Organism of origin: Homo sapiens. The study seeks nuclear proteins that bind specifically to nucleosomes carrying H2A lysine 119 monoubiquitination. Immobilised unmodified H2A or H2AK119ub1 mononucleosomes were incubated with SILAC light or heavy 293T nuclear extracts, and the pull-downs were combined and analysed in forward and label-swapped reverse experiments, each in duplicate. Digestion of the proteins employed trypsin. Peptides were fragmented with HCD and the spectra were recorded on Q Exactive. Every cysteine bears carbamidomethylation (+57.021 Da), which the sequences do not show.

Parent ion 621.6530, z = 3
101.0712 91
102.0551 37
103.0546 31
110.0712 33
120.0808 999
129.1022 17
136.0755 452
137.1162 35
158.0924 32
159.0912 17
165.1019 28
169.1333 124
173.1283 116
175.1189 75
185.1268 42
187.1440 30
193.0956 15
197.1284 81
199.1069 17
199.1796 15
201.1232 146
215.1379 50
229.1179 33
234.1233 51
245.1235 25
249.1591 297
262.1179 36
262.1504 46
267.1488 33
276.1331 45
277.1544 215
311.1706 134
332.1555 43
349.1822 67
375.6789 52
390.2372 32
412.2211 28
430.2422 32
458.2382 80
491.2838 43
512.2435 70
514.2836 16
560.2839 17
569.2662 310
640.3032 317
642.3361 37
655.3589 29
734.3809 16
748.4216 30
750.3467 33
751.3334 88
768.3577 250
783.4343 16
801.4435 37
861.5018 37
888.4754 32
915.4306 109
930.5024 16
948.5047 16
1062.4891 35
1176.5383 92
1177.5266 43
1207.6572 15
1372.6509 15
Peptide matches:
1. YLLTPVNFFQAGYSSR (high)
Modifications: none; Calculated mass: 1861.9363 Da; Explained intensity: 83%; Cleavages seen: 13 of 15; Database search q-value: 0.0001; From protein: 5' exonuclease Apollo (DCLRE1B, Q9H816); Residues: 504-519; Organism: Homo sapiens
Peak labels: 175.1189 y1, 262.1504 y2, 349.1822 y3, 512.2435 y4, 569.2662 y5, 640.3032 y6, 768.3577 y7, 915.4306 y8, 1062.4891 y9, 1176.5383 y10, 1372.6509 y12, 277.1544 b2, 390.2372 b3, 491.2838 b4, 801.4435 b7, 948.5047 b8, 158.0924 y1-NH3, 245.1235 y2-NH3, 332.1555 y3-NH3, 276.1331 y5-H2O 2+, 750.3467 y7-H2O, 751.3334 y7-NH3, 375.6789 y7-H2O 2+, 783.4343 b7-H2O, 930.5024 b8-H2O, 249.1591 a2, 169.1333 int(PV-CO), 187.1440 int(LT-CO), 197.1284 int(PV), 199.1069 int(TP), 215.1379 int(LT), 234.1233 int(NF-CO), 262.1179 int(NF), 311.1706 int(PVN), 458.2382 int(PVNF), 101.0712 immonium Q, 120.0808 immonium F, 136.0755 immonium Y